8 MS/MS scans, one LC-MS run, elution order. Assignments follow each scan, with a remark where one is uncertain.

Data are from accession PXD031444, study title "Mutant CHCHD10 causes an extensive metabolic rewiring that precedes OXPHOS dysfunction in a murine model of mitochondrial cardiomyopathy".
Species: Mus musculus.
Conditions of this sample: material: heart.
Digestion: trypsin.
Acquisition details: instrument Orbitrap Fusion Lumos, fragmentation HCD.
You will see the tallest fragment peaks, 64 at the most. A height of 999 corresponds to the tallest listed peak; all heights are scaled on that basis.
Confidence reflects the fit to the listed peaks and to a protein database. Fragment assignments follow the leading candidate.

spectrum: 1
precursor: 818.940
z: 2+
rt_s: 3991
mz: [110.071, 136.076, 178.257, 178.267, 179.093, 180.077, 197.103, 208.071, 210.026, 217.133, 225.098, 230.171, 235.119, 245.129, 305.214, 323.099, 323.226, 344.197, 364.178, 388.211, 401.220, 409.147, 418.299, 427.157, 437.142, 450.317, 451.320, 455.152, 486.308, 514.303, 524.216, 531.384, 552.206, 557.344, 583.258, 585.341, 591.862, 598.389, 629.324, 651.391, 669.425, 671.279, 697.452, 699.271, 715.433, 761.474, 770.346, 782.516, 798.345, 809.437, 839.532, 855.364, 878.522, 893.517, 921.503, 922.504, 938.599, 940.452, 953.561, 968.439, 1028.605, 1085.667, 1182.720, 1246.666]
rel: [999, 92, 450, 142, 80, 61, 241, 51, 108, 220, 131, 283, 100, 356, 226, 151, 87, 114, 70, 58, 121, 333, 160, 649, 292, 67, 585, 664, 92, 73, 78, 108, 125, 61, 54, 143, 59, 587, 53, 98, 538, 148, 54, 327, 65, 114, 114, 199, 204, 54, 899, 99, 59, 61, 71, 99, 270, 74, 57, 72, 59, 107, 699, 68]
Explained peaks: y1 +K[TMTpro] at 451.320, y2 +F at 598.389, y3 +A at 669.425, y4 +L at 782.516, y5 +G at 839.532, y6 +V at 938.599, y7 +F at 1085.667, y8 +P at 1182.720, y8++ at 591.862, b4 at 455.152, b5 +P at 552.206, b6 +F at 699.271, b7 +V at 798.345, b8 +G at 855.364, b9 +L at 968.439, b4-H2O at 437.142, a4 at 427.157, a6 at 671.279, a7 at 770.346, a9 at 940.452, int. SH-CO at 197.103, int. PF-CO at 217.133, int. SH at 225.098, int. HP at 235.119, int. PF at 245.129, int. PFV at 344.197, int. PFVG at 401.220, int. PFVGL at 514.303, int. PFVGLA at 585.341, imm. H at 110.071, tag ion at 305.214
Best hit: DDSHPFVGLAFK[TMTpro]
Reliability: firm
Alternatives: -

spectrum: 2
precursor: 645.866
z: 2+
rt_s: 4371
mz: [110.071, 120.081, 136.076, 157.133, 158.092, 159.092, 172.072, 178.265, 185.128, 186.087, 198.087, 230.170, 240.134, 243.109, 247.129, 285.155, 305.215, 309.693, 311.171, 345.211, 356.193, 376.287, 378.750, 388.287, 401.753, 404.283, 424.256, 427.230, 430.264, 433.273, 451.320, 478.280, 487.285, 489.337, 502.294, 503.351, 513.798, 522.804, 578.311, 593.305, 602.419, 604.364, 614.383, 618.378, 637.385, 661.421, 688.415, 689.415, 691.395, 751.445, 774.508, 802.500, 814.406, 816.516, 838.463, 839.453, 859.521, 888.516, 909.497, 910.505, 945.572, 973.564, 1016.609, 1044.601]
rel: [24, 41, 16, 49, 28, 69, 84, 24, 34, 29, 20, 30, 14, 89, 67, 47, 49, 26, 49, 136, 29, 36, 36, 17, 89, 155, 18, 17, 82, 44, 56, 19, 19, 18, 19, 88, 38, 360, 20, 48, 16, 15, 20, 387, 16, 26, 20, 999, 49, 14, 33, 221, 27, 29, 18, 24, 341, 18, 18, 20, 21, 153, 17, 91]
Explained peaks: y2 +ID at 247.129, b1 +[TMTpro]-V at 404.283, b2 +V at 503.351, b3 +D at 618.378, b4 +A at 689.415, b5 +L at 802.500, b6 +G at 859.521, b7 +N at 973.564, b8 +A at 1044.601, a1 at 376.287, a4 at 661.421, a5 at 774.508, a7 at 945.572, a8 at 1016.609, int. AL-CO at 157.133, int. NA-CO at 158.092, int. GN at 172.072, int. AL at 185.128, int. NA at 186.087, int. GNA at 243.109, int. LGN at 285.155, int. ALGN at 356.193, tag ion at 305.215
Best hit: [TMTpro]-VVDALGNAID
Reliability: firm
Alternatives: -

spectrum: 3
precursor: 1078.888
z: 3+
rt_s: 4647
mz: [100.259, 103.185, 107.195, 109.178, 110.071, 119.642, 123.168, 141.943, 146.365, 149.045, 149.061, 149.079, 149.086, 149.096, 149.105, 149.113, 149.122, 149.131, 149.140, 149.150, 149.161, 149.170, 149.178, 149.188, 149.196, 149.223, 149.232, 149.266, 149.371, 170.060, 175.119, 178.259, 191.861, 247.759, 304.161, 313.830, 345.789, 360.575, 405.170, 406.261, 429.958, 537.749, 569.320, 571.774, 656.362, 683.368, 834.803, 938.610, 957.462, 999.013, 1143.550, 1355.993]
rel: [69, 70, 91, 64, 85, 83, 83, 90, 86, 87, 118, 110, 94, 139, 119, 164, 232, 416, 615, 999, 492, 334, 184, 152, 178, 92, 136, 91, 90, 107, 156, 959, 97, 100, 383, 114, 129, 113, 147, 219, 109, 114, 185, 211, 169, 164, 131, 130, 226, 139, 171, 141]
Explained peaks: y1 +R at 175.119, y2 +E at 304.161, b1 +[TMTpro]-T at 406.261, b2 +Y at 569.320, b3 +S at 656.362, b5 +WD at 957.462
Best hit: [TMTpro]-TYSWDNAQVILVGNK[TMTpro]C[Carbamidomethyl]DLEDER picked at isotope +1
Reliability: good
Alternatives: -

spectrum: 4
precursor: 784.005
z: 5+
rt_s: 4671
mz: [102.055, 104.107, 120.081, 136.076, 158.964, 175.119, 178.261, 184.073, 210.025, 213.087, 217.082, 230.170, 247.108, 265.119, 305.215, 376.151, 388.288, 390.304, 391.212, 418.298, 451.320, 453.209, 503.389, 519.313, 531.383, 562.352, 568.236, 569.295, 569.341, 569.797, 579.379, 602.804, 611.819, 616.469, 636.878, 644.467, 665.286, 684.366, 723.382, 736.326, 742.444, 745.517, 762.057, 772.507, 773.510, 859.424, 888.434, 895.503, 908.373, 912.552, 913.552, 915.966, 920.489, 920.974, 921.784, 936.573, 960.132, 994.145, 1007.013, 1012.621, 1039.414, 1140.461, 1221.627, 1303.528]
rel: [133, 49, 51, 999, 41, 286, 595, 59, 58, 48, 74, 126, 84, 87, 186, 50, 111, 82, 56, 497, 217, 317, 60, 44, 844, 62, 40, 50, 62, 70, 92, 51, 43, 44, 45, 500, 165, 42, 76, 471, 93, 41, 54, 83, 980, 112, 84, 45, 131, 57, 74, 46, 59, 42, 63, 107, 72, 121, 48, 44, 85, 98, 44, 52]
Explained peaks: y1 +R at 175.119, y3 +YD at 453.209, y4 +D at 568.236, y5 +P at 665.286, y6 +A at 736.326, y8 +GD at 908.373, y9 +M at 1039.414, y10 +T at 1140.461, y11 +Y at 1303.528, y13+++ +K[TMTpro]K[TMTpro] at 723.382, y18+++ at 921.784, y19+++ +D at 960.132, b1 +[TMTpro]-L at 418.298, b2 +L at 531.383, b3 +L at 644.467, b4 +E at 773.510, b5 +Y at 936.573, a1 at 390.304, a2 at 503.389, a3 at 616.469, a4 at 745.517, int. PD at 213.087, int. TD at 217.082, int. YT-H2O at 247.108, int. YT at 265.119, int. PDY at 376.151, imm. E at 102.055, imm. Y at 136.076, tag ion at 305.215
Best hit: [TMTpro]-LLLEYTDTSYEDK[TMTpro]K[TMTpro]YTMGDAPDYDR picked at isotope +1
Reliability: firm
Alternatives: -

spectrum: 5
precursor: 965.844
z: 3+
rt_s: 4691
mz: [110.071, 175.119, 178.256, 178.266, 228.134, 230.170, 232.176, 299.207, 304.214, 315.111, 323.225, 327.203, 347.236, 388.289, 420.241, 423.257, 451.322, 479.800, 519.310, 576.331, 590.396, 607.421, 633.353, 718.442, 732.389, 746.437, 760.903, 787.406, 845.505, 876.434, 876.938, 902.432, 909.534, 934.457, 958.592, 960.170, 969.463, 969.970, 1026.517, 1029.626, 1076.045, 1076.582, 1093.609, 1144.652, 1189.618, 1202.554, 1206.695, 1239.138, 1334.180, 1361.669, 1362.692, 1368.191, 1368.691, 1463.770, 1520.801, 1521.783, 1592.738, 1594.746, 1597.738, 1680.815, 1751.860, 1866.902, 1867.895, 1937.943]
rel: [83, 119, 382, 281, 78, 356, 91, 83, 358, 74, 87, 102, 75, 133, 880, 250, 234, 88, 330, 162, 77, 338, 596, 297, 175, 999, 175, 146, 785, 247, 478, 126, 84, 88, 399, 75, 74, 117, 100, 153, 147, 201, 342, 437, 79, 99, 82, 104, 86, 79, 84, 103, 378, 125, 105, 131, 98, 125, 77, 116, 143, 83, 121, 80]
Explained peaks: y1 +K[TMTpro] at 451.322, y2 +R at 607.421, y2++ at 304.214, y6 at 1093.609, y7 +I at 1206.695, y9 +PC[Carbamidomethyl] at 1463.770, y9++ at 732.389, y10 +G at 1520.801, y10++ at 760.903, y11 +C[Carbamidomethyl] at 1680.815, y12 +A at 1751.860, y12++ at 876.434, y13 +N[Deamidated] at 1866.902, y14 +A at 1937.943, y14++ at 969.463, b1 +[TMTpro]-D at 420.241, b2 +V at 519.310, b3 +G at 576.331, b4 +G at 633.353, b5 +I at 746.437, b6 +V at 845.505, b7 +L at 958.592, b8 +A at 1029.626, b9 +N[Deamidated] at 1144.652, y2-NH3 at 590.396, y6-NH3 at 1076.582, a5 at 718.442, precursor-NH3+++ at 960.170, int. GGI at 228.134, int. C[Carbamidomethyl]GP at 315.111, int. VGGI at 327.203, y12++ 13C at 876.938, y14++ 13C at 969.970, y13 13C at 1867.895
Best hit: [TMTpro]-DVGGIVLAN[Deamidated]AC[Carbamidomethyl]GPC[Carbamidomethyl]IGQWDRK[TMTpro]
Reliability: firm
Alternatives: -

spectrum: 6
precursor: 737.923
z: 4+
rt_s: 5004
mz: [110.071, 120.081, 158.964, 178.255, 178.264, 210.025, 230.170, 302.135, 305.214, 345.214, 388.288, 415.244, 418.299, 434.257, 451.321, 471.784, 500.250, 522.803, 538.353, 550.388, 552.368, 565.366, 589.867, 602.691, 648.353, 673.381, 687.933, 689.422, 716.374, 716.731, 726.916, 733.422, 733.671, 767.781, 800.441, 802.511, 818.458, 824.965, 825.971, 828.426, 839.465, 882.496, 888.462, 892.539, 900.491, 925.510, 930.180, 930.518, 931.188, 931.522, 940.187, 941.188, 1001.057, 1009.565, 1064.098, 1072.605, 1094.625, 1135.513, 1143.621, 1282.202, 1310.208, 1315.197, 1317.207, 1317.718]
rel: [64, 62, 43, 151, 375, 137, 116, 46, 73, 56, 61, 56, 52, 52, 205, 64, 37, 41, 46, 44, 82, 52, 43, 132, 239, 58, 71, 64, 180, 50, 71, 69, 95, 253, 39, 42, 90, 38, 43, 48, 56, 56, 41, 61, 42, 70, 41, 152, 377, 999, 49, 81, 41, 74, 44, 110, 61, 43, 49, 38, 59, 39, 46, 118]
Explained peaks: no assignments
Best hit: unknown

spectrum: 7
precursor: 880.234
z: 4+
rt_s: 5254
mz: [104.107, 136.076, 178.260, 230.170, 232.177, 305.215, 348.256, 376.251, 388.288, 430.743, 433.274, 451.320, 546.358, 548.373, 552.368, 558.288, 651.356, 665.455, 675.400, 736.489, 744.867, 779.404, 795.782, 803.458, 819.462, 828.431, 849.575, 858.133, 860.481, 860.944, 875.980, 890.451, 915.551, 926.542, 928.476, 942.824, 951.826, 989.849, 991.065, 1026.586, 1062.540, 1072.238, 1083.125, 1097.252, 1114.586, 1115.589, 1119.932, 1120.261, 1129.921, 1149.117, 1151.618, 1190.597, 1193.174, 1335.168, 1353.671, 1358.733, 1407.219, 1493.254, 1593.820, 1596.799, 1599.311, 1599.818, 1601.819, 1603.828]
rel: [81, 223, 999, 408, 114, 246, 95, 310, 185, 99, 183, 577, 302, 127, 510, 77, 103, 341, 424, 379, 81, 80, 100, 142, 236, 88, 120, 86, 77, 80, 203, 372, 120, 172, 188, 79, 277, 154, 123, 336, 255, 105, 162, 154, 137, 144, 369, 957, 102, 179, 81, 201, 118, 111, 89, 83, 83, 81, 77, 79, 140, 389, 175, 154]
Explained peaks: y1 +K[TMTpro] at 451.320, y2 +T at 552.368, y3 +L at 665.455, y4 +A at 736.489, y5 +L at 849.575, y11++ at 926.542, y12++ +E at 991.065, y13++ +A at 1026.586, y14++ +L at 1083.125, y16++ +GY at 1193.174, y16+++ at 795.782, y17+++ +A at 819.462, b1 +[TMTpro]-A at 376.251, b2 +G at 433.274, b3 +L at 546.358, b4 +E at 675.400, b5 +Q at 803.458, b6 +G at 860.481, b8 +SD at 1062.540, b10 +AG at 1190.597, b11 +Y at 1353.671, b20++ at 1335.168, a1 at 348.256, precursor-NH3++++ at 875.980, imm. Y at 136.076, tag ion at 305.215
Best hit: [TMTpro]-AGLEQGSDAGYLAESQK[TMTpro]FGELALTK[TMTpro] with a sodium ion in place of a proton (+21.982 Da) (unlocalised)
Reliability: good
Alternatives: -

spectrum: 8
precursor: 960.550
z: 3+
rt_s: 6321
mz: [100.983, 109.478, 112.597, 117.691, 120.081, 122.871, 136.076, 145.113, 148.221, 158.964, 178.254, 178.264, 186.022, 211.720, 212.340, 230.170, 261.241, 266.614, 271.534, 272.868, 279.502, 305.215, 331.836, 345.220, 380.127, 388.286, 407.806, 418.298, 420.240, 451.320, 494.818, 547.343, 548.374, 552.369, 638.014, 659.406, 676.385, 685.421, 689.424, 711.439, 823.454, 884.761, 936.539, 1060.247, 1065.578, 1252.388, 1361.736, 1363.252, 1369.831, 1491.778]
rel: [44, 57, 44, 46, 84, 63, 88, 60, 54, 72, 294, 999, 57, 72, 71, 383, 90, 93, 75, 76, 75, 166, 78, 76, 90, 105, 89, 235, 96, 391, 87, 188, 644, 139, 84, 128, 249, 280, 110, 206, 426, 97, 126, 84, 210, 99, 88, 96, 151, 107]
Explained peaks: y1 +K[TMTpro] at 451.320, y2 +P at 548.374, y3 +Y at 711.439, y6 +PEK[TMTpro] at 1369.831, y6++ at 685.421, b1 +[TMTpro]-I at 418.298, b2 +E at 547.343, b3 +E at 676.385, b4 +F at 823.454, b5 +L at 936.539, b6 +E at 1065.578, int. PEK[TMTpro] at 659.406, imm. F at 120.081, imm. Y at 136.076, tag ion at 305.215
Best hit: [TMTpro]-IEEFLEETLTPEK[TMTpro]YPK[TMTpro] picked at isotope +1
Reliability: firm
Alternatives: -